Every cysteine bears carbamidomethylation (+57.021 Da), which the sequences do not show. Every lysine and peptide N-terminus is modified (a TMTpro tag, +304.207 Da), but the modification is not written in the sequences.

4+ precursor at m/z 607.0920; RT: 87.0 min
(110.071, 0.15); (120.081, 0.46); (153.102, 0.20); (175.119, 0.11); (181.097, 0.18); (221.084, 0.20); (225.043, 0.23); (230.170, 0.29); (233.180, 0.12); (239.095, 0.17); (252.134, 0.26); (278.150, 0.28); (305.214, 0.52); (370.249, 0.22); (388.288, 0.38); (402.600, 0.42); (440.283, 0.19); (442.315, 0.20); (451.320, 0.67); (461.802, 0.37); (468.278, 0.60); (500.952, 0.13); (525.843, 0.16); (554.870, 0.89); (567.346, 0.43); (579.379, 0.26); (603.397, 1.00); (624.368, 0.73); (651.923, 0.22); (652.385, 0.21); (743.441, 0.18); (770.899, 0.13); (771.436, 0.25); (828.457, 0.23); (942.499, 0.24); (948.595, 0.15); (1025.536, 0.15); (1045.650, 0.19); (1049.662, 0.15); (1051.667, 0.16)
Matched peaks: 603.397 -> y5++, 554.870 -> y4++, 624.368 -> b3+, 451.320 -> y1+, 468.278 -> b1+, 305.214 -> tag ion, 120.081 -> imm. F, 567.346 -> b2+, 402.600 -> y5+++, 771.436 -> b4+, 942.499 -> b6+, 828.457 -> b5+, 651.923 -> y6++, 370.249 -> y4+++, 442.315 -> y2++, 440.283 -> a1+, 743.441 -> a4+, 1025.536 -> b7-H3PO4+
Possible sequences:
  YVGFGNT[Phospho]PPPQKK | 99%
Intensity explained: 63%
Cleavages seen: 11 of 12
Protein's organism: Homo sapiens
Measured neutral mass: 2424.339 Da

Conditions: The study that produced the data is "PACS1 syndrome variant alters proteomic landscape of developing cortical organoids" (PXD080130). Species sampled: Homo sapiens. The sample: material: cortical organoids. The proteins were cleaved with trypsin. Peptides were fragmented with HCD and the spectra were recorded on Orbitrap Fusion Lumos.